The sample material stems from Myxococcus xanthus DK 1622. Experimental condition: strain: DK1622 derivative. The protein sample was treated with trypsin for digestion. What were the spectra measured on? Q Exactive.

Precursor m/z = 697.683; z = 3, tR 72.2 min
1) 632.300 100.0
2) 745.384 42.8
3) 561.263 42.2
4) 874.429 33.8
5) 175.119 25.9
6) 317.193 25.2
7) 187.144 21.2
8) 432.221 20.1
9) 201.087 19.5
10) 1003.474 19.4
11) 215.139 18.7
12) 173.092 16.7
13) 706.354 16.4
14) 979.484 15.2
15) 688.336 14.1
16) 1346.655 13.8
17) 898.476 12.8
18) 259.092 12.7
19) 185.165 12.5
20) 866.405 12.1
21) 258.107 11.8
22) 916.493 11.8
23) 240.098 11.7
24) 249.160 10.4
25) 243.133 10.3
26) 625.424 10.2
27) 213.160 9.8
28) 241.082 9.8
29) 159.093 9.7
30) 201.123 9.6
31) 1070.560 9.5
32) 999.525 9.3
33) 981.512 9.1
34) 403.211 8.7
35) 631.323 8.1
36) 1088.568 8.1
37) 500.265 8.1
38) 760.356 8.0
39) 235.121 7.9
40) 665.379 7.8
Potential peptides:
1. EQTPHLPITAEEIAEDAAR	very strong, 99%
Formula: C89H143N25O33
Monoisotopic mass: 2090.0280 Da
Share of listed intensity explained: 82%
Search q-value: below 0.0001
Observed mass: 2090.027 Da
Ions assigned:
173.092 → internal TA
175.119 → y1
187.144 → internal IT-CO
201.087 → internal AE
215.139 → internal IT
235.121 → internal PH
240.098 → b2-H2O
241.082 → b2-NH3
243.133 → internal EI
258.107 → b2
259.092 → internal EE
317.193 → y3
432.221 → y4
500.265 → b9-H2O++
561.263 → y5
632.300 → y6
688.336 → b6-H2O
706.354 → b6
745.384 → y7
874.429 → y8
898.476 → b8-H2O
916.493 → b8
981.512 → y18++
999.525 → b9-H2O
1003.474 → y9
1070.560 → b10-H2O
1088.568 → b10
1346.655 → b12